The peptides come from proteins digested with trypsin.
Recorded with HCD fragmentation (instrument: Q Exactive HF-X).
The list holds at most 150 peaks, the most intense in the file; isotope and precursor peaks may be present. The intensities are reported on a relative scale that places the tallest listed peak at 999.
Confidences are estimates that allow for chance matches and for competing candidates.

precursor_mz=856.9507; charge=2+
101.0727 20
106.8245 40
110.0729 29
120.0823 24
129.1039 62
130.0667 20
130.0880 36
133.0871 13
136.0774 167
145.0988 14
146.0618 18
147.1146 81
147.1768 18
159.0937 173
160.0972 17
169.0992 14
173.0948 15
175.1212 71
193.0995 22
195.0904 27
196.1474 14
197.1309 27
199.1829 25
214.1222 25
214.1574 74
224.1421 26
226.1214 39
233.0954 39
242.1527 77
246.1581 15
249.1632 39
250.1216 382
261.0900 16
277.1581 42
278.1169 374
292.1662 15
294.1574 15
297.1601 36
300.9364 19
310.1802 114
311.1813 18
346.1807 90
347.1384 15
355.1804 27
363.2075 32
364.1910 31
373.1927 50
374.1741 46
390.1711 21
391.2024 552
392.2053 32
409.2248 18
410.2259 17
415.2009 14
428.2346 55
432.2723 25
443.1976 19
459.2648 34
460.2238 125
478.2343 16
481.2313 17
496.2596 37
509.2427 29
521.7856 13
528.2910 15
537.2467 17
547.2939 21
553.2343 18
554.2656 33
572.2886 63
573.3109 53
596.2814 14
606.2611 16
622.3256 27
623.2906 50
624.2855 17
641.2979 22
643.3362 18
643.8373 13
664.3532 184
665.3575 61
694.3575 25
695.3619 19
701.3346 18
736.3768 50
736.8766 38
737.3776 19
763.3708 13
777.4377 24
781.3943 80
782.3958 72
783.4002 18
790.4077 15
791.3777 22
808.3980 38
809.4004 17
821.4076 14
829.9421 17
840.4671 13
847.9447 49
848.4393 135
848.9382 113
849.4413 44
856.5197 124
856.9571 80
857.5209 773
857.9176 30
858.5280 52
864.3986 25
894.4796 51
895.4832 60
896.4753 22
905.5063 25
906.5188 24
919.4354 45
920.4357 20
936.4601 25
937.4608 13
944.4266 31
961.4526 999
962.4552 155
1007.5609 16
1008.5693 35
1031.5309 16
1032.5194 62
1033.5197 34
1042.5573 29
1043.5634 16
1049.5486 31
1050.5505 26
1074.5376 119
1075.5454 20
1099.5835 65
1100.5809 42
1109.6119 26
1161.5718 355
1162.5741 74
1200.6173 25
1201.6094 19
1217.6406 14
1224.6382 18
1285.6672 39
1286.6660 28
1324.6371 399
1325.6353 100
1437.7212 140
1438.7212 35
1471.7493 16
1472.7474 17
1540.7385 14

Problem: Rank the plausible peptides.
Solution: QLWWGHQIPAWYK - near certain, 99%

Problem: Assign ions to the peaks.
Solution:
* 147.1146 = y1
* 310.1802 = y2
* 496.2596 = y3
* 664.3532 = y5
* 777.4377 = y6
* 905.5063 = y7
* 1042.5573 = y8
* 521.7856 = y8++
* 1099.5835 = y9
* 1285.6672 = y10
* 643.3362 = y10++
* 1471.7493 = y11
* 736.3768 = y11++
* 242.1527 = b2
* 428.2346 = b3
* 808.3980 = b6
* 936.4601 = b7
* 1049.5486 = b8
* 1217.6406 = b10
* 129.1039 = y1-H2O
* 130.0880 = y1-NH3
* 224.1421 = b2-H2O
* 791.3777 = b6-NH3
* 919.4354 = b7-NH3
* 460.2238 = b7-NH3++
* 1031.5309 = b8-H2O
* 1032.5194 = b8-NH3
* 1200.6173 = b10-NH3
* 101.0727 = a1
* 214.1574 = a2
* 847.9447 = precursor-H2O++
* 848.4393 = precursor-NH3++
* 355.1804 = PAW internal
* 110.0729 = Imm-H
* 136.0774 = Imm-Y
* 159.0937 = Imm-W
* 160.0972 = Imm-W 13C
* 311.1813 = y2 13C
* 643.8373 = y10++ 13C
* 665.3575 = y5 13C
* 736.8766 = y11++ 13C
* 737.3776 = y11++ 13C2
* 809.4004 = b6 13C
* 848.9382 = precursor-NH3++ 13C
* 849.4413 = precursor-NH3++ 13C2
* 920.4357 = b7-NH3 13C
* 937.4608 = b7 13C
* 1033.5197 = b8-NH3 13C
* 1043.5634 = y8 13C
* 1050.5505 = b8 13C
* 1100.5809 = y9 13C
* 1286.6660 = y10 13C
* 1472.7474 = y11 13C